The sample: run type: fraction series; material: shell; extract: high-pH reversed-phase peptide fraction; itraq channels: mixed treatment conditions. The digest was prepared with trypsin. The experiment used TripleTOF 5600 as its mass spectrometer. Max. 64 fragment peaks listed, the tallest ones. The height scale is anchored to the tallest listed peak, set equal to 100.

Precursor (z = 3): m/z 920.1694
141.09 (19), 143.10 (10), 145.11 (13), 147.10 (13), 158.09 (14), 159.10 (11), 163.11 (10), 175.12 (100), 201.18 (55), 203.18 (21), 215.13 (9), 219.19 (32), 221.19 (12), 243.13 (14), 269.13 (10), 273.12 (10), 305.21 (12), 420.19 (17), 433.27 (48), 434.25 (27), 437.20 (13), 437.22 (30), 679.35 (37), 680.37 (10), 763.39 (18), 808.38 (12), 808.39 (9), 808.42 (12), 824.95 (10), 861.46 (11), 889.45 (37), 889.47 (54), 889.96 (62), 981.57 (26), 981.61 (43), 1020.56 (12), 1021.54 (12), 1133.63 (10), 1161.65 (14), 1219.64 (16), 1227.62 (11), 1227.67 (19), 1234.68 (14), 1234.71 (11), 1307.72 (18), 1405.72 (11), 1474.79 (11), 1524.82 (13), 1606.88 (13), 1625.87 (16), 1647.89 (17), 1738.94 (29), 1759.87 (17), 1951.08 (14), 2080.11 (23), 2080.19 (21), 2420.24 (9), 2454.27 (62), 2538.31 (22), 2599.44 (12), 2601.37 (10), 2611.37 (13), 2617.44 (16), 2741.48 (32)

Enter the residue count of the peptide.
Peptide length = 17 residues.

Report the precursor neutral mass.
A neutral mass of 2757.486 Da follows from (m/z − 1.00728) × 3.

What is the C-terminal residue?
Arginine, R.

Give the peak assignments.
y1 +R at 175.12 | y3 +FD at 437.22 | y5 +IE at 679.35 | y6 +E at 808.38 | y9 +LVL at 1133.63 | y10 +T at 1234.68 | y13²⁺ +REE at 824.95 | y14²⁺ +E at 889.45 | b1 +[iTRAQ8plex]-E at 434.25 | b3 +K[iTRAQ8plex]D at 981.57 | b7 at 1524.82 | b8 +T at 1625.87 | b9 +L at 1738.94 | b11 +VL at 1951.08 | b12 +E at 2080.11 | b14²⁺ +IE at 1161.65 | y1-NH3 at 158.09 | y2-NH3 at 273.12 | y3-NH3 at 420.19 | y14-H2O at 1759.87 | b9-NH3²⁺ at 861.46

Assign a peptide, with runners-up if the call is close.
[iTRAQ8plex]-EK[iTRAQ8plex]DEREETLVLEIEFDR
Match confidence: 0.99

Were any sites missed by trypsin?
missed=2; after K2 and R5.

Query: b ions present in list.
b1, b3, b7, b8, b9, b11, b12 and b14.